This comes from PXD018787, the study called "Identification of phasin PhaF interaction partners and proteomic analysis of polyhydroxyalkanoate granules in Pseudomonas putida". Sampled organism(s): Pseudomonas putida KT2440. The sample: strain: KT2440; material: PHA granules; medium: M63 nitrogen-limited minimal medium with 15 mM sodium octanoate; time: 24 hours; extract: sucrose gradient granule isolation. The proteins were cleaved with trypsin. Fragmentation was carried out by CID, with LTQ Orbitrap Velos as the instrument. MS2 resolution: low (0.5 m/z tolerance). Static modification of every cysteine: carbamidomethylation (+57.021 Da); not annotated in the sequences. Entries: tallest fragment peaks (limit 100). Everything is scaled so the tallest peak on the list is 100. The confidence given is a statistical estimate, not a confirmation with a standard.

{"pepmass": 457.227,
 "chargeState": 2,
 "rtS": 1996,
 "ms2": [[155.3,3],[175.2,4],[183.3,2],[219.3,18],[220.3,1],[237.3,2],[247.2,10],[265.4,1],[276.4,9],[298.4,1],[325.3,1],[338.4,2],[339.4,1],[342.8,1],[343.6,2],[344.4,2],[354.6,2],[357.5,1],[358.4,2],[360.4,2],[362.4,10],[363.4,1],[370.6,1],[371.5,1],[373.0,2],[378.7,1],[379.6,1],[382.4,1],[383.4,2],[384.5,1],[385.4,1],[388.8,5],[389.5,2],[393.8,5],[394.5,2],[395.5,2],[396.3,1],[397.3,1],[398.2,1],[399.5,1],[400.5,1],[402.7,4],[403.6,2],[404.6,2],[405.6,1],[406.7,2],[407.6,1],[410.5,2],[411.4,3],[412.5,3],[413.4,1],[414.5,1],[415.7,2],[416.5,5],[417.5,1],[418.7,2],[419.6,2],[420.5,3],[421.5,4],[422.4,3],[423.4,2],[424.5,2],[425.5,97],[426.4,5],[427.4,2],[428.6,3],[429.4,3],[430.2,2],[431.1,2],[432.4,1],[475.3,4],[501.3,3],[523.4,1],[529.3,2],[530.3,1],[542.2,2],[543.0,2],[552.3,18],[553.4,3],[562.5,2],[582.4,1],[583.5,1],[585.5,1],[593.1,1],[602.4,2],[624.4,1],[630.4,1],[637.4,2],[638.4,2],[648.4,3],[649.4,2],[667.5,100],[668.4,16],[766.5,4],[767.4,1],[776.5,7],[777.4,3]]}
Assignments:
667.5  y5
219.3  a2
552.3  y4
668.4  y5 13C
247.2  b2
362.4  b3
276.4  y2
766.5  y6
475.3  b4
175.2  y1
553.4  y4 13C
638.4  b5
767.4  y6 13C
363.4  b3 13C
Proposed sequence: M[Oxidation]VDLYTR (90%)
Molecular formula: C39H64N10O13S
Theoretical neutral mass: 912.4375 Da
Explained intensity: 43%
Cleavages seen: 6 of 6
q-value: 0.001
Protein match: DUF2059 domain-containing protein (PP_1756, Q88M19)
Protein positions: 96-102
Observed mass: 912.439 Da
Stretches of unproven order: none